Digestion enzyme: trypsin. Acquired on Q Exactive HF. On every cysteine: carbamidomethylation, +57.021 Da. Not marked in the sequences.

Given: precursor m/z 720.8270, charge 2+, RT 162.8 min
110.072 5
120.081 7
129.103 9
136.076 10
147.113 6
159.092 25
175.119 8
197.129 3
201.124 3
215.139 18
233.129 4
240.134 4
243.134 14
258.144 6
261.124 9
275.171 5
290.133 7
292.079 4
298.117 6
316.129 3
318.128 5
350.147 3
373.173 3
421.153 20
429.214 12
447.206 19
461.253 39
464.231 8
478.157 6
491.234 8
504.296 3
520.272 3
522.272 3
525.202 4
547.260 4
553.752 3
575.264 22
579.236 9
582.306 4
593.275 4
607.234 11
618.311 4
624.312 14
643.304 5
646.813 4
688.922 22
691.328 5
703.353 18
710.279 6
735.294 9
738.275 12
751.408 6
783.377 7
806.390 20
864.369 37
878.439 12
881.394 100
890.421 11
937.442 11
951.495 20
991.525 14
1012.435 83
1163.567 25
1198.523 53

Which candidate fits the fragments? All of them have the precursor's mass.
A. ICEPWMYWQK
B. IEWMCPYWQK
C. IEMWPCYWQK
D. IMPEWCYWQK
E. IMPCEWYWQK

Select B (IEWMCPYWQK). Per candidate, the matched b and y ions number 4 for A, 9 for B, 7 for C, 4 for D and 4 for E.

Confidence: very high
Annotation:
129.103	y1-H2O
136.076	Y immonium
147.113	y1
159.092	W immonium
215.139	a2
233.129	internal PY-CO
243.134	b2
258.144	y2-NH3
261.124	internal PY
275.171	y2
290.133	internal WM-CO
292.079	internal MC
298.117	internal EW-H2O
316.129	internal EW
318.128	internal WM
421.153	internal CPY
429.214	b3
447.206	internal PYW
461.253	y3
478.157	internal WMC
575.264	internal PYWQ
607.234	internal CPYW
624.312	y4
864.369	y6-NH3
881.394	y6
1012.435	y7
1198.523	y8